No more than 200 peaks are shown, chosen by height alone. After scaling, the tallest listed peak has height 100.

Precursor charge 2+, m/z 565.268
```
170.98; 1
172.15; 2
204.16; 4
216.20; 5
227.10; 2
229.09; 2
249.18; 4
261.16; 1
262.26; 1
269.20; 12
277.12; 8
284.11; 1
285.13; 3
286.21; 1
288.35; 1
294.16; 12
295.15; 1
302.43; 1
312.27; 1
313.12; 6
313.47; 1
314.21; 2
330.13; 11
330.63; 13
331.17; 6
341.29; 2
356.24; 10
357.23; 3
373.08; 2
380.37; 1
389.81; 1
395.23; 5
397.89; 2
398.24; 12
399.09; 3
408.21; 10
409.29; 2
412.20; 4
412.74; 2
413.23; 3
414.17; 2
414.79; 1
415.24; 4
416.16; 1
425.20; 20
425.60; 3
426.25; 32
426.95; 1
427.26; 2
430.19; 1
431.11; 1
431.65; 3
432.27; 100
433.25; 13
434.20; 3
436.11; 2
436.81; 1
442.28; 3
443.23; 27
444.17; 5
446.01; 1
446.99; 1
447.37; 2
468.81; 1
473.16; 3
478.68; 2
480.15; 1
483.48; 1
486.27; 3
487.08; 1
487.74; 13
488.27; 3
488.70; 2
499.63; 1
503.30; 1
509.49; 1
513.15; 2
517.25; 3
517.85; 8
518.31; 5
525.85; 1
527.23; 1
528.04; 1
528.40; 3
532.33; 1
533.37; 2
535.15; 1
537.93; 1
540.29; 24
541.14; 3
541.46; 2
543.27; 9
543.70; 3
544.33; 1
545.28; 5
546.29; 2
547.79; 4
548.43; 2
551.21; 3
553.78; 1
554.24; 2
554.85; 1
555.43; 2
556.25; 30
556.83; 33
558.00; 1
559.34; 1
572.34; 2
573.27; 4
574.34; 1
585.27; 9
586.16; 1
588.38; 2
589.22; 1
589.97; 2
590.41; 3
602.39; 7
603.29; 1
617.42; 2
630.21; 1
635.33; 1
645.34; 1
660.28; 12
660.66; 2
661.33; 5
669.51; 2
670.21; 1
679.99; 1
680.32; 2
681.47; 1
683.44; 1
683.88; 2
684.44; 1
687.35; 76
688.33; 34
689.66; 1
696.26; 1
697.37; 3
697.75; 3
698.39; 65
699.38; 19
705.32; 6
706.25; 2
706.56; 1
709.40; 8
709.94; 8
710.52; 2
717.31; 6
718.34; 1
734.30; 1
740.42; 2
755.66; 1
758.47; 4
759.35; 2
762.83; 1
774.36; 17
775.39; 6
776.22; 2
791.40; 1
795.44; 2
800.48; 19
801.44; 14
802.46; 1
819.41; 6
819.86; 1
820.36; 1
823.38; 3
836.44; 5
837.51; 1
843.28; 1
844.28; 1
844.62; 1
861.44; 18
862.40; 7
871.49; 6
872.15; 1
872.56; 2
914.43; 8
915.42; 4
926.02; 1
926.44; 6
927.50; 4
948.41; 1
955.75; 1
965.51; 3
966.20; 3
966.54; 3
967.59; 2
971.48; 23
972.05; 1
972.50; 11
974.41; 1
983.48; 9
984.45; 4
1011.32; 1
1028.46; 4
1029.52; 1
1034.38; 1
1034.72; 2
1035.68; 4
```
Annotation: b3 (216.20) | y2-17 (277.12) | y2 (294.16) | b4-17 (313.12) | b4 (330.13) | y3-17 (408.21) | y3-17 13C (409.29) | y3 (425.20) | b5-17 (426.25) | b5 (443.23) | b5 13C (444.17) | y4 (540.29) | y4 13C (541.14) | precursor-18^2 (556.25) | b6-18 (572.34) | b6-17 (573.27) | b6-17 13C (574.34) | b6 (590.41) | y5 (687.35) | y5 13C (688.33) | b7 (705.32) | b7 13C (706.25) | y6 (800.48) | b8-17 (819.41) | b8 (836.44) | b8 13C (837.51) | y7 (914.43) | y7 13C (915.42) | b9-18 (965.51) | y8 (971.48) | b9 (983.48) | b9 13C (984.45) | y9 (1028.46) | y9 13C (1029.52)
Proposed peptides: {"TGGNLFDMFK": "confident"}
Formula: C51H76N12O15S; Monoisotopic mass: 1128.5274 Da; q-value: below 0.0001; Protein's organism: Prymnesium parvum; Measured neutral mass: 1128.521 Da; Residues the ladder does not order: none

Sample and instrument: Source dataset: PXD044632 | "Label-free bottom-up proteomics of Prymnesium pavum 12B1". Material from Prymnesium parvum was analysed. Lyophilized cells lysed in urea/SDS buffer, sonicated, reduced (DTT), alkylated (IAA), trypsin digested; nanoLC C18 (150 mm) 183-min gradient, Orbitrap Fusion positive mode, data-dependent HCD with ion-trap MS2. Conditions of this sample: strain: 12B1; material: lyophilized cell pellet; extract: tryptic peptides (urea/SDS lysate). Enzymatic digestion was performed using trypsin. Instrument = Orbitrap Fusion; fragmentation = CID. Fragment m/z values are accurate only to about 0.5.